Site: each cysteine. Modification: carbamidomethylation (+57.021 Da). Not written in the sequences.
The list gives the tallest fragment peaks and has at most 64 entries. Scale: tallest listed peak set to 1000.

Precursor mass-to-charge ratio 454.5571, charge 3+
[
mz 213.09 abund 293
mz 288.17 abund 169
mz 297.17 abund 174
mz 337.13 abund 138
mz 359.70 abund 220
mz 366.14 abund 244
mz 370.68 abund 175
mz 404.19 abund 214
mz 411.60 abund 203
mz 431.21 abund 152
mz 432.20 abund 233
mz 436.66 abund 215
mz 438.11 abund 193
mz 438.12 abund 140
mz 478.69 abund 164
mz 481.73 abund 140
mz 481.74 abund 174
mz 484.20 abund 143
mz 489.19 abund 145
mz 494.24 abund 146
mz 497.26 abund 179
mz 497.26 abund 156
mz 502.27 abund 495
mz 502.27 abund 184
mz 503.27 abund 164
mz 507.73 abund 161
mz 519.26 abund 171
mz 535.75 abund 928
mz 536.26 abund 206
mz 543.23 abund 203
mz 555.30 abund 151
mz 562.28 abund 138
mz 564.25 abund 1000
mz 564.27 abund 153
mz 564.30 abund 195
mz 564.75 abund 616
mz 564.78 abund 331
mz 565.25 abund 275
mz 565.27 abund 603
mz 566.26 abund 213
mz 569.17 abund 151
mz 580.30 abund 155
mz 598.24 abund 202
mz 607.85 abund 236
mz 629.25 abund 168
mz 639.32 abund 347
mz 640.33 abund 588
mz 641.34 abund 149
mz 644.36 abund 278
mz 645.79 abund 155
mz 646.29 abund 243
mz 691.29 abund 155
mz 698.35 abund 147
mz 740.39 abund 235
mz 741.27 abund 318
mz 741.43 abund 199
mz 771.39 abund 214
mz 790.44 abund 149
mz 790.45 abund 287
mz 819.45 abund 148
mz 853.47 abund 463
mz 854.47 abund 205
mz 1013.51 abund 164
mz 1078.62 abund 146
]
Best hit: AYGGCLTHDLVR [very high]
Formula: C58H92N18O18S | Mass error: -4.6 ppm | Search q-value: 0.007 | Source protein: 60S large subunit ribosomal protein eL34 (A0A7L5NVS1) | Residues: 80-91 | Order not fixed by the main ion series: D9-R12
Ions assigned:
* 502.27 = y4
* 639.32 = y5
* 740.39 = y6
* 853.47 = y7
* 1013.51 = y8
* 507.73 = y8²⁺
* 535.75 = y9²⁺
* 564.25 = y10²⁺
* 646.29 = y11²⁺
* 854.47 = y7 iso1

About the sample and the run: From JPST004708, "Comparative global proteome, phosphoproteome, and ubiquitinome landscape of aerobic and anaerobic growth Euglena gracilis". Sampled organism(s): Euglena gracilis. Recorded for this sample: strain: NIES-48; material: cells; treatment: anaerobic (sealed, dark, no shaking, 2 days); medium: nitrogen-free modified Cramer-Myers medium pH 3.5; extract: K-epsilon-GG ubiquitin remnant peptide enrichment; method: timsTOF HT, 60 min gradient, DDA. Cleavage enzyme: trypsin. Low-resolution MS/MS; allow 0.5 m/z on fragment masses.